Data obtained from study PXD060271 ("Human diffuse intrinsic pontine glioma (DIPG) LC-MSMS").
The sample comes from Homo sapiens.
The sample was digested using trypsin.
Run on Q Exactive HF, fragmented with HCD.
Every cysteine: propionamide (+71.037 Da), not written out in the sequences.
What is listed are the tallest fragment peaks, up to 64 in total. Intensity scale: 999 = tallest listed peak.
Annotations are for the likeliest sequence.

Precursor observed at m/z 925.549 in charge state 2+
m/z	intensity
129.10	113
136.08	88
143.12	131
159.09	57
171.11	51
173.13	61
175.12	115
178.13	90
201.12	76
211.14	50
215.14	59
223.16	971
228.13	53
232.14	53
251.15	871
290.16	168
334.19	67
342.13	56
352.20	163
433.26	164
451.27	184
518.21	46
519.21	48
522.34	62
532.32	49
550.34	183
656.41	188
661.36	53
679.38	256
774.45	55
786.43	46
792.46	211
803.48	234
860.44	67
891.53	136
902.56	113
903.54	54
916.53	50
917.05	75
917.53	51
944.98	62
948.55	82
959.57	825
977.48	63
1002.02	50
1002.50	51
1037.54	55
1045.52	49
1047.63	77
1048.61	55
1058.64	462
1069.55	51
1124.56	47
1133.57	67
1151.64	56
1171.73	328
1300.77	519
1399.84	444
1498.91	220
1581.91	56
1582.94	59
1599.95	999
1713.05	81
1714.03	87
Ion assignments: y1 +R 175.12, y2 +G 232.14, y6 656.41, y7 +F 803.48, y8 +V 902.56, y9 +G 959.57, y10 +V 1058.64, y11 +L 1171.73, y12 +E 1300.77, y13 +V 1399.84, y14 +V 1498.91, y15 +T 1599.95, y16 +I 1713.05, b2 +HI 251.15, b3 +T 352.20, b4 +V 451.27, b5 +V 550.34, b6 +E 679.38, b7 +L 792.46, b8 +V 891.53, b9 +G 948.55, b10 +V 1047.63, y15-NH3 1582.94, b3-H2O 334.19, b4-H2O 433.26, b5-H2O 532.32, b7-H2O 774.45, a2 223.16, a5 522.34, internal IG-CO 143.12, internal IG 171.11, internal TV-CO 173.13, internal TV 201.12, internal IT 215.14
Peptide call: HITVVELVGVFPTLIGR (prob. 99%)
Modifications: none
Explained intensity: 82%
Bonds covered: 13 of 16
Protein match: Sushi repeat-containing protein SRPX (SRPX, P78539)
Protein positions: 373-389
Organism: Homo sapiens
Precursor neutral mass: 1849.083 Da
Order not fixed by the main ion series: P12-I15